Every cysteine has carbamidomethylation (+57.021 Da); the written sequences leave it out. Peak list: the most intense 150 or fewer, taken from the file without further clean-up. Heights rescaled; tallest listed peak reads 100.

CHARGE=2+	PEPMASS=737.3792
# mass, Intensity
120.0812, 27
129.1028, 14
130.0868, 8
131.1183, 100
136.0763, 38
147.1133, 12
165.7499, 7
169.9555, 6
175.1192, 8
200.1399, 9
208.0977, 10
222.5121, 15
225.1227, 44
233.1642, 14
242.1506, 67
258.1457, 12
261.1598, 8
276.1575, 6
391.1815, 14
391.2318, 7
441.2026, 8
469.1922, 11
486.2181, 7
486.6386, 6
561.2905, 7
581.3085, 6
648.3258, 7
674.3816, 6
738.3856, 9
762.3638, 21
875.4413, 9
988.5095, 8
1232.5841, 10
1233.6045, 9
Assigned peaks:
ion	m/z
y(1)	147.1133
y(2)	276.1575
y(3)	391.1815
y(5)	561.2905
y(6)	648.3258
y(7)	762.3638
y(8)	875.4413
y(11)	1232.5841
b(2)	242.1506
b(4)	486.2181
y(1)-H2O	129.1028
y(1)-NH3	130.0868
y(2)-H2O	258.1457
b(2)-NH3	225.1227
b(4)-NH3	469.1922
Call: LQEDLINSGLDEK (confidence 0.90)
Modifications: none; Molecular formula: C62H104N16O25; Mass error: +5.4 ppm; Bond coverage: 9 of 12; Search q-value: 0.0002; Source protein: Uncharacterized protein (SMACR_00479, A0A8S8ZZG3); Position in protein: 581-593; Organism: Sordaria macrospora; Residues whose order the peaks leave open: L1-Q2, E3-D4, G9-L10

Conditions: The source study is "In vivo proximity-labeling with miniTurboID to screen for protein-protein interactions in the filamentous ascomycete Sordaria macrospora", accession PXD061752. Sample from Sordaria macrospora. Proximity labeling (BioID) with a smaller miniTurboID biotin ligase was tested in the filamentous fungus Sordaria macrospora, using the STRIPAK interactor SCI1 as bait. Strains expressing SCI1-TurboID, SCI1-miniTurboID (complementing a sci1 deletion) or free TurboID (control) were grown in three biological replicates, and biotinylated proteins were enriched and identified by label-free LC-MS. Sample details: material: mycelium, biotin affinity-enriched proteins; medium: Biomalt maize medium. Digestion enzyme: trypsin. Instrument for these spectra: Q Exactive HF. Peaks come from MaxQuant's processed lists, in which most multiply charged fragments are given as 1+.